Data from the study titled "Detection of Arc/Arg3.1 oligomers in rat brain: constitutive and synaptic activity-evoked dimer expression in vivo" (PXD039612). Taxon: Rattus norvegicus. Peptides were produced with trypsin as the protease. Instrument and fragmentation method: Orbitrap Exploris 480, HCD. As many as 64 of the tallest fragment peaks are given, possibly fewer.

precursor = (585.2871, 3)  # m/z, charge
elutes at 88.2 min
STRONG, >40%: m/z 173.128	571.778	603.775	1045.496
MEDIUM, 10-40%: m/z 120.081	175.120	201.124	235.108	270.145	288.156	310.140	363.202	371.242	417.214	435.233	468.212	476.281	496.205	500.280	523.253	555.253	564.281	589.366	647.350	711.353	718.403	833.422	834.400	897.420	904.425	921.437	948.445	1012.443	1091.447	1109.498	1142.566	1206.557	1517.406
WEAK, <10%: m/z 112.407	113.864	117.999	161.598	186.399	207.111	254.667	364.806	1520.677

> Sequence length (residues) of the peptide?
The peptide is 15 residues long.

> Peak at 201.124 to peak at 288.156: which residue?
They sit 87.032 apart, and that matches serine (S) (residue mass 87.032).

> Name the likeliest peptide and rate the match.
SISFIPPDGEFELM(+15.99)R
Certainty: very strong, 99%
Competing matches: none close

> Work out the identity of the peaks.
imm F: 120.081
a2: 173.128
y1: 175.120
b2: 201.124
int SF-CO: 207.111
int SF: 235.108
b3-H2O: 270.145
b3: 288.156
int PPD: 310.140
y3-CH4SO: 371.242
b4-H2O: 417.214
y3: 435.233
int PPDGE: 496.205
y4-CH4SO: 500.280
y9-CH4SO++: 523.253
y9++: 555.253
y4: 564.281
y10-CH4SO++: 571.778
y10++: 603.775
y5-CH4SO: 647.350
y5: 711.353
y7-CH4SO: 833.422
y7: 897.420
y8-CH4SO: 948.445
y8: 1012.443
y9-CH4SO: 1045.496
y9: 1109.498
y10: 1206.557